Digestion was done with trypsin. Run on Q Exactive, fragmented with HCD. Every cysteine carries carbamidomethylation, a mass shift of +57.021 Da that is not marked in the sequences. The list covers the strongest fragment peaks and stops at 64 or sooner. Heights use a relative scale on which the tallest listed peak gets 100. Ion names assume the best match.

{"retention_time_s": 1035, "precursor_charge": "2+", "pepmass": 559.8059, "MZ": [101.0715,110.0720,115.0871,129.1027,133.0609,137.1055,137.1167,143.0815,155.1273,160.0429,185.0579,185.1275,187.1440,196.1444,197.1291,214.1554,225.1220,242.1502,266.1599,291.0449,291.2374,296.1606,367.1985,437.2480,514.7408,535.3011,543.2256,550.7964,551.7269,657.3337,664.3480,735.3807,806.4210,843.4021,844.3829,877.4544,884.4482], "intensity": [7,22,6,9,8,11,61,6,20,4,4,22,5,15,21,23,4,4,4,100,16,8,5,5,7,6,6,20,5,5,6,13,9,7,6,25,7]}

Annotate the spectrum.
a1 at 101.0715, y1-H2O at 137.1167, y1 at 155.1273, a2 at 214.1554, b2-NH3 at 225.1220, b2 at 242.1502, y2 at 291.2374, b3-NH3 at 296.1606, b4-NH3 at 367.1985, b5-H2O at 437.2480, y4 at 535.3011, p-H2O²⁺ at 550.7964, y5 at 664.3480, y6 at 735.3807, y7 at 806.4210, y8 at 877.4544

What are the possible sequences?
QLAAAEDEK[Label:13C(6)15N(2)]K[Label:13C(6)15N(2)], 0.99